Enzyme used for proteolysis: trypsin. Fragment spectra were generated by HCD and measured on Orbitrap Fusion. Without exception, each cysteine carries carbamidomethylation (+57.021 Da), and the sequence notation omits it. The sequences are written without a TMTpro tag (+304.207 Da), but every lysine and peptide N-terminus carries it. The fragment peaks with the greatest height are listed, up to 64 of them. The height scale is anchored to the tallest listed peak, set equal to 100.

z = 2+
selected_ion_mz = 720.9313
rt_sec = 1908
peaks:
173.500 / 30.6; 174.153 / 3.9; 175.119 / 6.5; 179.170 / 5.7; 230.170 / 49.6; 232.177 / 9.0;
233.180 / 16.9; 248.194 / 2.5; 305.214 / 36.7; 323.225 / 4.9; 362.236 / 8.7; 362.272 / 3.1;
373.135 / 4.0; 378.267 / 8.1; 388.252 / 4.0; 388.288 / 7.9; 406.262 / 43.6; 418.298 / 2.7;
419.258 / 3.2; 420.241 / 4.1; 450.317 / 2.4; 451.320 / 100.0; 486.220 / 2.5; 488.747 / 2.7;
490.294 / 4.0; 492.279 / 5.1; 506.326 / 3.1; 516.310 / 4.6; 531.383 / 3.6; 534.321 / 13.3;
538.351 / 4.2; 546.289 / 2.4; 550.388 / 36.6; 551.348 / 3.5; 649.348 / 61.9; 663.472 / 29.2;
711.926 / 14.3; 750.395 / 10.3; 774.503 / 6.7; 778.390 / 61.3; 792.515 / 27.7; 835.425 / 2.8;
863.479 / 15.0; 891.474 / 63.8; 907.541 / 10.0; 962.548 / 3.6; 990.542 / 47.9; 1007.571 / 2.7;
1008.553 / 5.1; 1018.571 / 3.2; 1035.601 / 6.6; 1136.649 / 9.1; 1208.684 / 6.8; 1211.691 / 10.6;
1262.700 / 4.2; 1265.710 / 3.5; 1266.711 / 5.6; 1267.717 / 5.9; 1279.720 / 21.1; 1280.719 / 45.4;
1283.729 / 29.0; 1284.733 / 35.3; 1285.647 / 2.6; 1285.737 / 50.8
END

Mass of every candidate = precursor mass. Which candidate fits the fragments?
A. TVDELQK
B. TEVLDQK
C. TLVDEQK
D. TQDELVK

Choose D, TQDELVK. Number of matched b and y ions: 4 for A, 4 for B, 4 for C and 12 for D.

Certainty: confident
Assignments:
305.214 whole tag
373.135 QDE internal
378.267 a1
388.252 y4-NH3^2
406.262 b1
451.320 y1
486.220 QDEL internal
506.326 a2
516.310 b2-H2O
534.321 b2
550.388 y2
649.348 b3
663.472 y3
711.926 precursor-H2O^2
750.395 a4
774.503 y4-H2O
778.390 b4
792.515 y4
863.479 a5
891.474 b5
907.541 y5
962.548 a6
990.542 b6
1018.571 y6-NH3
1035.601 y6